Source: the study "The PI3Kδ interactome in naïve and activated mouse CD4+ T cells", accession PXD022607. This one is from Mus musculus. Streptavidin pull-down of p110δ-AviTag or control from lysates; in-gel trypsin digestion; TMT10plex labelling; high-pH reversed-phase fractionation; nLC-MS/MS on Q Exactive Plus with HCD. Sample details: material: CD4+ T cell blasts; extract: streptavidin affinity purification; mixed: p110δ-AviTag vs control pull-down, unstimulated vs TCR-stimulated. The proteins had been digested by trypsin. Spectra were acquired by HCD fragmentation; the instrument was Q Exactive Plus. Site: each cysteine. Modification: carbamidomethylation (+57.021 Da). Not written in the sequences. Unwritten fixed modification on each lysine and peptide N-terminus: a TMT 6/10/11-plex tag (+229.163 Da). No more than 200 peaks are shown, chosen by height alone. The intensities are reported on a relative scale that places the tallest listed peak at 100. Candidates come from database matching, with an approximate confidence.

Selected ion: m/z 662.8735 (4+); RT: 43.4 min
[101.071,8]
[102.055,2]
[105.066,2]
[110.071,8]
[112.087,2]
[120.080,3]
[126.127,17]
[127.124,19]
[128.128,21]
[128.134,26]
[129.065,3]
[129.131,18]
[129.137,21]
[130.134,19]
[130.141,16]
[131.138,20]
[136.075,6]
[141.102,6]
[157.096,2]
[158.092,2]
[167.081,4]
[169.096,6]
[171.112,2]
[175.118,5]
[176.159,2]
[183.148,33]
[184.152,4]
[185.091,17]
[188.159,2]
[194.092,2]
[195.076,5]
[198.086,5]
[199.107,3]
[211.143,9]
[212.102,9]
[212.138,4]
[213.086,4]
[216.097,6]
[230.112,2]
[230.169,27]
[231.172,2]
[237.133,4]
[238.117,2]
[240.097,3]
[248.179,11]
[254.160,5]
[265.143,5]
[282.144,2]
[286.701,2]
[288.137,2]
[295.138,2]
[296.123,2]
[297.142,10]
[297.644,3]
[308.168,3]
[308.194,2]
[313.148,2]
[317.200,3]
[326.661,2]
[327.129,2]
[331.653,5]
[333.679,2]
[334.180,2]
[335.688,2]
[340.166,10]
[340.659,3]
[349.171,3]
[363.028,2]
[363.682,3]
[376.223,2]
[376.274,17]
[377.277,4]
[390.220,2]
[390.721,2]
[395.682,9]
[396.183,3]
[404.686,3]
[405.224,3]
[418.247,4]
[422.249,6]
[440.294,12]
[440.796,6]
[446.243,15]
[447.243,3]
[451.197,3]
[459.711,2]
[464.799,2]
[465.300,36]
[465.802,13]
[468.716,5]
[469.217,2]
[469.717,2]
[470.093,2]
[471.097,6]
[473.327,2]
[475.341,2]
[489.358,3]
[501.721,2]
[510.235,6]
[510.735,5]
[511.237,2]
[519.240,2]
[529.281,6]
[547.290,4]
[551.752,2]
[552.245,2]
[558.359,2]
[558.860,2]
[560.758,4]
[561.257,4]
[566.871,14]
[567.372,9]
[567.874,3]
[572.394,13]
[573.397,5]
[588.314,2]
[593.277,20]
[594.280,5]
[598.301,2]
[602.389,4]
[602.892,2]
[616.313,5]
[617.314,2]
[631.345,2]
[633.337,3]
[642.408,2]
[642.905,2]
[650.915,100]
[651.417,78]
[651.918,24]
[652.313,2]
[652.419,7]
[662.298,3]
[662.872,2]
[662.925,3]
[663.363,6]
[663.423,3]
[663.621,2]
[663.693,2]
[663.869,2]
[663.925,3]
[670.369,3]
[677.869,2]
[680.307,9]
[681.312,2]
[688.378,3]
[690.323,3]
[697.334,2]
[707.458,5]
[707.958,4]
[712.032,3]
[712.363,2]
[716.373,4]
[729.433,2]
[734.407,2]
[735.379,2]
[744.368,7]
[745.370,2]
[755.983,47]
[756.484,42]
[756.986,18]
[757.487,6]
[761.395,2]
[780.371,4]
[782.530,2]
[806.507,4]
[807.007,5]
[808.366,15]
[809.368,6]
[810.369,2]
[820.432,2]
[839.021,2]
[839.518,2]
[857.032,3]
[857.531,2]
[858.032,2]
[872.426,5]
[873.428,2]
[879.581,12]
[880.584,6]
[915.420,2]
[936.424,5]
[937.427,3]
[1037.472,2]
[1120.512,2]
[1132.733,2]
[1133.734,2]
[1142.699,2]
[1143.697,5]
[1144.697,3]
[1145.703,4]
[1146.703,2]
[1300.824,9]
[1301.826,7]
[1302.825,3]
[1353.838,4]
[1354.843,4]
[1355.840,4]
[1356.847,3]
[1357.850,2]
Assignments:
376.274 → y1 +K
475.341 → y2 +V
572.394 → y3 +P
286.701 → y3 2+
782.530 → y5 +PL
879.581 → y6 +P
440.294 → y6 2+
1132.733 → y8 +PR
566.871 → y8 2+
602.389 → y9 2+ +A
1300.824 → y10 +P
650.915 → y10 2+
707.458 → y11 2+ +I
755.983 → y12 2+ +P
806.507 → y13 2+ +T
857.032 → y14 2+ +T
317.200 → b1 +S
446.243 → b2 +E
593.277 → b3 +M(+15.99)
680.307 → b4 +S
808.366 → b5 +Q
936.424 → b6 +Q
1037.472 → b7 +T
558.359 → y8-NH3 2+
642.408 → y10-NH3 2+
529.281 → b3-CH4SO
616.313 → b4-CH4SO
744.368 → b5-CH4SO
872.426 → b6-CH4SO
1120.512 → b8-H2O
418.247 → a2
652.313 → a4
780.371 → a5
662.872 → precursor 4+
141.102 → internal-PA-CO
169.096 → internal-PA
171.112 → internal-TP-CO
183.148 → internal-PI-CO
198.086 → internal-SQ-H2O
199.107 → internal-TP
211.143 → internal-PI
212.102 → internal-QT-H2O
216.097 → internal-SQ
230.112 → internal-QT
254.160 → internal-PR
308.194 → internal-PIP
422.249 → internal-PAPR
101.071 → imm Q
102.055 → imm E
112.087 → imm R-NH3
230.169 → tag ion
126.127 → reporter ion
127.124 → reporter ion
128.128 → reporter ion
128.134 → reporter ion
129.131 → reporter ion
129.137 → reporter ion
130.134 → reporter ion
130.141 → reporter ion
131.138 → reporter ion
184.152 → internal-PI-CO isotope
231.172 → tag ion isotope
377.277 → y1 isotope
440.796 → y6 2+ isotope
447.243 → b2 isotope
558.860 → y8-NH3 2+ isotope
567.372 → y8 2+ isotope
567.874 → y8 2+ 2nd isotope
573.397 → y3 isotope
594.280 → b3 isotope
602.892 → y9 2+ isotope
617.314 → b4-CH4SO isotope
642.905 → y10-NH3 2+ isotope
651.417 → y10 2+ isotope
651.918 → y10 2+ 2nd isotope
652.419 → y10 2+ 3rd isotope
681.312 → b4 isotope
707.958 → y11 2+ isotope
745.370 → b5-CH4SO isotope
756.484 → y12 2+ isotope
756.986 → y12 2+ 2nd isotope
757.487 → y12 2+ 3rd isotope
807.007 → y13 2+ isotope
809.368 → b5 isotope
810.369 → b5 2nd isotope
857.531 → y14 2+ isotope
858.032 → y14 2+ 2nd isotope
873.428 → b6-CH4SO isotope
880.584 → y6 isotope
937.427 → b6 isotope
1133.734 → y8 isotope
1301.826 → y10 isotope
1302.825 → y10 2nd isotope
Rank 1: SEM(+15.99)SQQTTPIPAPRPPLPVK
Conf.: secure
Mass error: -4.7 ppm
Bonds covered: 17 of 19
Source protein: Phosphatidylinositol 3,4,5-trisphosphate 5-phosphatase 1 (Inpp5d, Q9ES52)
Location: 1132-1151
Organism: Mus musculus
Residues whose order the peaks leave open: P13-R14, P16-L17